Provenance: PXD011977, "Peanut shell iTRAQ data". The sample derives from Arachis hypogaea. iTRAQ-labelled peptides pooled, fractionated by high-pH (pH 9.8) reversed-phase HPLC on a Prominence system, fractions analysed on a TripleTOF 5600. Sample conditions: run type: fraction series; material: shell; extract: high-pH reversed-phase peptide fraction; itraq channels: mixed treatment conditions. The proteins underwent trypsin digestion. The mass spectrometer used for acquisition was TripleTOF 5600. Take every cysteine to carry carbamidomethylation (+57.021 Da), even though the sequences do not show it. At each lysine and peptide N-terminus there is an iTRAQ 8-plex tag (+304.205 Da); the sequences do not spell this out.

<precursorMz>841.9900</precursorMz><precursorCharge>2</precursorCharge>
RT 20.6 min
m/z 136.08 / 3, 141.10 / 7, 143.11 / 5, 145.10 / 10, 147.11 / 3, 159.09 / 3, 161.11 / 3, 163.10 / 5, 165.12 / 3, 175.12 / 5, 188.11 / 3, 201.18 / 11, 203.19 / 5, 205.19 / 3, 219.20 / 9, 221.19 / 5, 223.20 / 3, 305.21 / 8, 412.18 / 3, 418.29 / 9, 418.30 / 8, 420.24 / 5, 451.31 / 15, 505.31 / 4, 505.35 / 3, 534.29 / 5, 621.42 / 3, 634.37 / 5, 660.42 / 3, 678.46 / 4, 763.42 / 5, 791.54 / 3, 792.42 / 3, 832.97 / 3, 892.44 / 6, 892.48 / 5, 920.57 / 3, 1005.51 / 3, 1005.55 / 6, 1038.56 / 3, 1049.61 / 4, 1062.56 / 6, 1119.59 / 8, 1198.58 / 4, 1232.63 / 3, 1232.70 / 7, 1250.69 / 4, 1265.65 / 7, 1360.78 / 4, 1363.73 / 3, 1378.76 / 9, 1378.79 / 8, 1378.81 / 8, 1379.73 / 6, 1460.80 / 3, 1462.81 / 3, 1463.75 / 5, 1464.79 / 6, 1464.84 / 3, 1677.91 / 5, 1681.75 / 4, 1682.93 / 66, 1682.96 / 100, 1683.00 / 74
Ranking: {"LSEEEIGGLK": "90%"}
Modified residues: only the fixed ones
Theoretical neutral mass: 1681.9712 Da
Precursor mass error: -3.4 ppm
Matched intensity: 13%
Measured neutral mass: 1681.965 Da
Residues the ladder does not order: S2-E3
Identified fragments: 451.31 -> y1; 418.30 -> b1; 1119.59 -> b8; 1005.55 -> b6; 1062.56 -> b7; 634.37 -> b3; 763.42 -> b4; 1049.61 -> y7; 920.57 -> y6; 832.97 -> prec-H2O^2+; 621.42 -> y3; 791.54 -> y5